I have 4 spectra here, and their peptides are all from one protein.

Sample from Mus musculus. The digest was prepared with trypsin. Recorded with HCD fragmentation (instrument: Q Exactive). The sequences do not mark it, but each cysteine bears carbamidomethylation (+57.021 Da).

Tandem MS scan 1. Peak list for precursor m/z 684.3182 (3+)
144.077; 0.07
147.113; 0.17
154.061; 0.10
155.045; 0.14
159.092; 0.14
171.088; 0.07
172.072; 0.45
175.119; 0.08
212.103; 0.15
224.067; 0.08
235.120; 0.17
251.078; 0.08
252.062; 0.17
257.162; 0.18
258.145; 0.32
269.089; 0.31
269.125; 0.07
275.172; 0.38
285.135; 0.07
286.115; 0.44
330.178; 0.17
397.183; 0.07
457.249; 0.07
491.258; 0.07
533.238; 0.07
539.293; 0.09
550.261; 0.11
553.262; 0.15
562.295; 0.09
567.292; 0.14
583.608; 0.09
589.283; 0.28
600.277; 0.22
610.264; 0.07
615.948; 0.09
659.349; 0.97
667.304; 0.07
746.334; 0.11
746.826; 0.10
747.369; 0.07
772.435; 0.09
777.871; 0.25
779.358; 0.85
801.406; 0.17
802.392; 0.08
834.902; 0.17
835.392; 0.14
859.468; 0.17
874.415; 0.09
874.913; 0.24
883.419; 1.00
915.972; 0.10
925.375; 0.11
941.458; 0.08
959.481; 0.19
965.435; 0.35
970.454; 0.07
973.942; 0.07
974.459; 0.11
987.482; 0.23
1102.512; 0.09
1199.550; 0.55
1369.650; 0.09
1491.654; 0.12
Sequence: NGNPNGQGLPHWPEYDQK [confident, 99%]
Peaks accounted for: [(147.11, "y1 +K"), (275.17, "y2 +Q"), (553.26, "y4 +YD"), (779.36, "y6 +PE"), (965.44, "y7 +W"), (1199.55, "y9 +PH"), (600.28, "y9²⁺"), (777.87, "y13²⁺"), (883.42, "y15²⁺ +PN"), (589.28, "y15³⁺"), (172.07, "b2 +NG"), (286.12, "b3 +N"), (1369.65, "b13"), (257.16, "y2-H2O"), (258.15, "y2-NH3"), (874.42, "y15-H2O²⁺"), (874.91, "y15-NH3²⁺"), (154.06, "b2-H2O"), (155.05, "b2-NH3"), (269.09, "b3-NH3"), (144.08, "a2"), (212.10, "internal-NP"), (235.12, "internal-PH"), (269.13, "internal-GNP"), (397.18, "internal-PNGQ"), (567.29, "internal-PNGQGL"), (159.09, "immonium W")]

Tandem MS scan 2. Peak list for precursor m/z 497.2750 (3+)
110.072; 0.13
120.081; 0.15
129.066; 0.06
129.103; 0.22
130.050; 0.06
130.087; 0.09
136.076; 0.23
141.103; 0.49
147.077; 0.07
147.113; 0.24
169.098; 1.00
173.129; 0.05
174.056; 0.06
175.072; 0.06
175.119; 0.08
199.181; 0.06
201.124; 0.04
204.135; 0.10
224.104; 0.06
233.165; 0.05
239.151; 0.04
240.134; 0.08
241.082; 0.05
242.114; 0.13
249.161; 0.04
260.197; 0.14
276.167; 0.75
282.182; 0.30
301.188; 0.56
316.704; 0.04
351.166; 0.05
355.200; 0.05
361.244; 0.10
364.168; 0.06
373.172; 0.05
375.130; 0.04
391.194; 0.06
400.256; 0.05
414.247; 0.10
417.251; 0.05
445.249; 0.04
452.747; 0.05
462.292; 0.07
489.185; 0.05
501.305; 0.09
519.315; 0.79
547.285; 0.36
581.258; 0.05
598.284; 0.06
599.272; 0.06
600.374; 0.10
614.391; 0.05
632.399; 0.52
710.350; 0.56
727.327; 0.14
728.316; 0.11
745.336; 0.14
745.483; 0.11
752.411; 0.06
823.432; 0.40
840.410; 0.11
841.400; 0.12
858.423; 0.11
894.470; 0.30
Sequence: QKTEEELLGTTLK [confident, 99%]
Peaks accounted for: [(147.11, "y1 +K"), (260.20, "y2 +L"), (361.24, "y3 +T"), (462.29, "y4 +T"), (519.32, "y5 +G"), (632.40, "y6 +L"), (316.70, "y6²⁺"), (745.48, "y7 +L"), (745.34, "b6"), (373.17, "b6²⁺"), (858.42, "b7 +L"), (129.10, "y1-H2O"), (130.09, "y1-NH3"), (501.31, "y5-H2O"), (614.39, "y6-H2O"), (239.15, "b2-H2O"), (240.13, "b2-NH3"), (598.28, "b5-H2O"), (599.27, "b5-NH3"), (727.33, "b6-H2O"), (728.32, "b6-NH3"), (364.17, "b6-H2O²⁺"), (840.41, "b7-H2O"), (841.40, "b7-NH3"), (489.19, "internal-TEEE")]

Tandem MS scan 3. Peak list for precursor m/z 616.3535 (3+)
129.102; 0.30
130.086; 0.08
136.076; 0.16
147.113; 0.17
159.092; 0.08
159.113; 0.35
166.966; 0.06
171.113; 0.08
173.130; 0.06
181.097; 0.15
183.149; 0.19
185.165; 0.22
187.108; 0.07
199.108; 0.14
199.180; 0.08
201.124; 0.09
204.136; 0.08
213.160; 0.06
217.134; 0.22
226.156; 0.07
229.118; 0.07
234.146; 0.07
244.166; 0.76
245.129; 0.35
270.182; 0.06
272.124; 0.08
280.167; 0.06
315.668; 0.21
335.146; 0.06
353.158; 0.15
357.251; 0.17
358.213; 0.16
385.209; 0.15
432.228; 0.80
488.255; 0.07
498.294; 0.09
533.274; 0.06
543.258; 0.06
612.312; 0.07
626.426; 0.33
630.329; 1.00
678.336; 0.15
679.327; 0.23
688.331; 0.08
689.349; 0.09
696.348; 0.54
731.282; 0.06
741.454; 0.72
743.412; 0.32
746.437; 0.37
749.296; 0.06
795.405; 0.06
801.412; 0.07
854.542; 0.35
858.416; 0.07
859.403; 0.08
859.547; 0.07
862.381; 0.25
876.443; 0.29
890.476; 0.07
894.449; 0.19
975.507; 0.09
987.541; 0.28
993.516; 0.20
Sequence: QSHPFVPTVLDGVLLPK [confident, 99%]
Peaks accounted for: [(147.11, "y1 +K"), (244.17, "y2 +P"), (357.25, "y3 +L"), (626.43, "y6 +GVL"), (741.45, "y7 +D"), (854.54, "y8 +L"), (353.16, "b3 +QSH"), (696.35, "b6 +PFV"), (894.45, "b8 +PT"), (993.52, "b9 +V"), (129.10, "y1-H2O"), (130.09, "y1-NH3"), (226.16, "y2-H2O"), (335.15, "b3-H2O"), (678.34, "b6-H2O"), (679.33, "b6-NH3"), (876.44, "b8-H2O"), (975.51, "b9-H2O"), (488.26, "b9-H2O²⁺"), (270.18, "internal-GVL"), (272.12, "internal-DGV"), (385.21, "internal-VLDG")]

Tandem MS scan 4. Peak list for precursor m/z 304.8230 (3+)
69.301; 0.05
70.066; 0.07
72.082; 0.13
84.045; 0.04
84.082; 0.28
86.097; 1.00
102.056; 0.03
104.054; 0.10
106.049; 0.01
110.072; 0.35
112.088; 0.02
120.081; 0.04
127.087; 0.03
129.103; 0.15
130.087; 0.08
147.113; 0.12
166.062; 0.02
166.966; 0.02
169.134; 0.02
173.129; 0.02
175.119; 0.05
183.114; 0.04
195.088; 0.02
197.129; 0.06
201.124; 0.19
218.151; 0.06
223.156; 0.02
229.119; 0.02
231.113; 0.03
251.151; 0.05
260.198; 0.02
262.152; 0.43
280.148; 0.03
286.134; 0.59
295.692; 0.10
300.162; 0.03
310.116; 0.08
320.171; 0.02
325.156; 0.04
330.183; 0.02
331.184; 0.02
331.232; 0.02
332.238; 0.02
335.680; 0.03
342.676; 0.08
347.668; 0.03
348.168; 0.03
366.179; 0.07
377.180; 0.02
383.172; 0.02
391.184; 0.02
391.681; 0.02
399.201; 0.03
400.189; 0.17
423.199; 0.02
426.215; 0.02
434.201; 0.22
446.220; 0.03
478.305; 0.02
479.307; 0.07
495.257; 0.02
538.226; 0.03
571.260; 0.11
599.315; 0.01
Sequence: LDLHGDSR [confident, 99%]
Peaks accounted for: [(175.12, "y1 +R"), (262.15, "y2 +S"), (377.18, "y3 +D"), (434.20, "y4 +G"), (571.26, "y5 +H"), (286.13, "y5²⁺"), (342.68, "y6²⁺ +L"), (400.19, "y7²⁺ +D"), (229.12, "b2 +LD"), (391.18, "y7-H2O²⁺"), (391.68, "y7-NH3²⁺"), (201.12, "a2"), (195.09, "internal-HG"), (223.16, "internal-LH-CO"), (251.15, "internal-LH"), (310.12, "internal-HGD"), (366.18, "internal-DLH"), (423.20, "internal-DLHG"), (86.10, "immonium L/I"), (110.07, "immonium H"), (112.09, "immonium R-NH3")]

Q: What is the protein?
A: Carboxylesterase 1E (Ces1e, Q64176).

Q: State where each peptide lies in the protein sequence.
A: QKTEEELLGTTLK (288-300), LDLHGDSR (306-313), QSHPFVPTVLDGVLLPK (314-330), NGNPNGQGLPHWPEYDQK (505-522).

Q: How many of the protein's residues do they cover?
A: 56 of 562 residues covered (10%).